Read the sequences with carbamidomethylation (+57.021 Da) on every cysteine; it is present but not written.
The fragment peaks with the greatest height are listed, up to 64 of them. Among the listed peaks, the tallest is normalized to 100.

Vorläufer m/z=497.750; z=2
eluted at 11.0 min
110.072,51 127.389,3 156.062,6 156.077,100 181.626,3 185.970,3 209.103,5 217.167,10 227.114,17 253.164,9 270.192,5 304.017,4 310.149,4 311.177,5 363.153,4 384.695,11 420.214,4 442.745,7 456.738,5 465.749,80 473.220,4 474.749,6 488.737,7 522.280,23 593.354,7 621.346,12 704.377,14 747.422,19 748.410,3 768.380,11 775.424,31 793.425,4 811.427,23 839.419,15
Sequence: LRHDVM(ox)AH (prob. 99%)
PTMs: oxidation on M6; Monoisotopic mass: 993.4814 Da; Cleavages seen: 5 of 7; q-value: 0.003; Protein match: Adenylosuccinate lyase (ADSL, P30566); Protein positions: 84-91; Protein's organism: Homo sapiens; Precursor neutral mass: 993.485 Da; Peptide ends: one end was not made by the enzyme
Fragment ions: 110.072: imm. H; 156.077: y1; 209.103: y2-H2O; 227.114: y2; 253.164: b2-NH3; 270.192: b2; 310.149: y3-CH4SO; 311.177: b5^2; 363.153: y6^2; 384.695: b6^2; 420.214: b7^2; 465.749: p-CH4SO^2; 473.220: y4; 488.737: p-H2O^2; 522.280: b4; 593.354: a5; 621.346: b5; 768.380: b6; 775.424: b7-CH4SO; 811.427: a7; 839.419: b7

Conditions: The material is from Homo sapiens. The protease used was trypsin. Fragmentation by HCD; spectra measured on Q Exactive.